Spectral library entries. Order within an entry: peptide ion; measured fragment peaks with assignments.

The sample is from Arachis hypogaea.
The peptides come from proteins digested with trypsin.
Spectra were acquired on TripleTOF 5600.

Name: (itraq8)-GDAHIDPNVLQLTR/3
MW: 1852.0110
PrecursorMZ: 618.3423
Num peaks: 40
110.071 78 imm H
136.074 5
138.036 5
145.100 5
147.107 6
167.082 5
173.129 6
175.119 11 y1
181.105 6
201.182 13
203.186 5
209.102 8 int(AH)
212.104 17 int(PN)
219.193 9
242.149 6 int(LQ)
311.173 18 int(PNV)
343.179 15 b4^2+
362.230 10 b1
451.324 6
456.257 7
477.259 100 b2
517.313 8 y4
520.294 13 a3
548.297 71 b3
549.292 8
549.307 7
630.392 16 y5
657.354 13
657.363 9 a4
685.350 16 b4
729.449 5 y6
843.507 5 y7
854.482 5
913.462 19 b6
940.560 70 y8
940.591 25
941.532 9
1055.566 15
1055.601 8 y9
1168.647 5 y10
Confidence: high